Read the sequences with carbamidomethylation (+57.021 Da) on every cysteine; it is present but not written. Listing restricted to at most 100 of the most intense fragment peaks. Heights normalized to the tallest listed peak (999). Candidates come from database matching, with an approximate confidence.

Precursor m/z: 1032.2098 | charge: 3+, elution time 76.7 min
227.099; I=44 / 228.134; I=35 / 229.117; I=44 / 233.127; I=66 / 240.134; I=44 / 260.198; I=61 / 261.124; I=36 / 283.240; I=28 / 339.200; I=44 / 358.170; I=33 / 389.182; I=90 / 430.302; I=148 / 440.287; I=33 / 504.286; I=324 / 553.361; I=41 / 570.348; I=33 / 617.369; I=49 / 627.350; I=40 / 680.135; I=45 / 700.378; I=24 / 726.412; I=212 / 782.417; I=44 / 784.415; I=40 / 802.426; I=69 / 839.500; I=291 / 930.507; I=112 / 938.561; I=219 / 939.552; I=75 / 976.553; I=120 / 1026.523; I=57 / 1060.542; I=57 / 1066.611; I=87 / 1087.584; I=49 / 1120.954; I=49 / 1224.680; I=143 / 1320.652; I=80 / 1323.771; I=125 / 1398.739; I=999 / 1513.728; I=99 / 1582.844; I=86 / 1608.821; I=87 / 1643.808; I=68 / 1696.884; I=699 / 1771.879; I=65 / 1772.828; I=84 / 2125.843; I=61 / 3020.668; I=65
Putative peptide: LRDIEVLVQSAVEEDPELEKQEDGLIK
Estimated confidence: very likely
Modified residues: none
Elemental formula: C134H224N34O49
Calculated mass: 3093.6081 Da
Error: -0.2 ppm
Share of listed intensity explained: 63%
Bonds covered: 11 of 26
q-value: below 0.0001
Observed mass: 3093.608 Da
Order not fixed by the main ion series: L1-E5, S10-A11, E13-D15, P16-K20, Q21-D23, G24-L25, I26-K27
Fragment matches: 228.134 is internal-VQ; 229.117 is internal-DI; 260.198 is y2; 430.302 is y4; 440.287 is internal-VLVQ; 627.350 is b5; 726.412 is b6; 782.417 is b14-H2O²⁺; 784.415 is y7-H2O; 802.426 is y7; 839.500 is b7; 938.561 is b8; 1026.523 is parent-NH3³⁺; 1066.611 is b9; 1224.680 is b11; 1323.771 is b12; 1398.739 is y12; 1696.884 is b15; 1771.879 is y15

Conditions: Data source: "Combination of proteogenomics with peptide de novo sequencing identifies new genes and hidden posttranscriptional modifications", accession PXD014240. The specimen is from Sordaria macrospora. Cleaved with trypsin.